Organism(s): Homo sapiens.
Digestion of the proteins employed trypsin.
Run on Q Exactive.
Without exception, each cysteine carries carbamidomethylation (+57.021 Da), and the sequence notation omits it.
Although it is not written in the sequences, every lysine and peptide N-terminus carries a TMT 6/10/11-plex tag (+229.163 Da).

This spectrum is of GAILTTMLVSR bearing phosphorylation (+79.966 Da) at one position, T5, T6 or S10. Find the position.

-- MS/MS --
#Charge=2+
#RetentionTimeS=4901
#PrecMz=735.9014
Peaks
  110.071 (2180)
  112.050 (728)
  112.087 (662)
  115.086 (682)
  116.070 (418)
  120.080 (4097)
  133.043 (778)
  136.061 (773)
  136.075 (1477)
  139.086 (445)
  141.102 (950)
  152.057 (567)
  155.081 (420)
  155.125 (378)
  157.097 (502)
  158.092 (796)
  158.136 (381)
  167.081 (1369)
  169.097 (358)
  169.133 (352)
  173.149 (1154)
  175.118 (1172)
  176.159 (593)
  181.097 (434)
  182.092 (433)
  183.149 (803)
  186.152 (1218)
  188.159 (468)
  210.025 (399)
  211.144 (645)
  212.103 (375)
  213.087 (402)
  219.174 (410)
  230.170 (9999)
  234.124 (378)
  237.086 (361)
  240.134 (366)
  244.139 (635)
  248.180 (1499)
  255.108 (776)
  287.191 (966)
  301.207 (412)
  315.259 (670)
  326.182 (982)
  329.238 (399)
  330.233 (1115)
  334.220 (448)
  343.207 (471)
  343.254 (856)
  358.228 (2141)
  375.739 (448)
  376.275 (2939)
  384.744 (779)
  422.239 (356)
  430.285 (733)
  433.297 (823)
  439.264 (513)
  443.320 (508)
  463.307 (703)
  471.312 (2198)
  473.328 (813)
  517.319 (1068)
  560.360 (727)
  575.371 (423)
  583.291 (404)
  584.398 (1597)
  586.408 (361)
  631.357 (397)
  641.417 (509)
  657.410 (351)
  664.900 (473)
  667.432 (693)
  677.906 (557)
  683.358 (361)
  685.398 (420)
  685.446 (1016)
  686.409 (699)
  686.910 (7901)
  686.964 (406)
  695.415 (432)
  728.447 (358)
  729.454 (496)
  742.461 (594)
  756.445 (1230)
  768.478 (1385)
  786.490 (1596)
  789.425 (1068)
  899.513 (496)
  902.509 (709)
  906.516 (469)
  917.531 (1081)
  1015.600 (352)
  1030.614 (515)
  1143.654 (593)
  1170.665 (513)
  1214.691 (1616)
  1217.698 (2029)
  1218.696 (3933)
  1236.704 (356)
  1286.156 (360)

Assigned site S10: GAILTTMLVS[+79.9663]R. Evidence: b6 at 786.490, b7 at 917.531 and b8 at 1030.614. Fits S10. Does not fit T6. Take b5 at 685.446, b6 at 786.490 and b7 at 917.531: this evidence fits S10 and not T5.

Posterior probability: 99%
Fragment ions:
- 175.118: y1
- 287.191: b1
- 358.228: b2
- 471.312: b3
- 584.398: b4
- 685.446: b5
- 786.490: b6
- 917.531: b7
- 1030.614: b8
- 158.092: y1-NH3
- 244.139: y2-H3PO4
- 343.207: y3-H3PO4
- 789.425: y7-H3PO4
- 902.509: y8-H3PO4
- 1015.600: y9-H3PO4
- 667.432: b5-H2O
- 768.478: b6-H2O
- 899.513: b7-H2O
- 330.233: a2
- 443.320: a3
- 686.910: precursor-H3PO4^2
- 112.087: immonium R-NH3
- 230.170: whole tag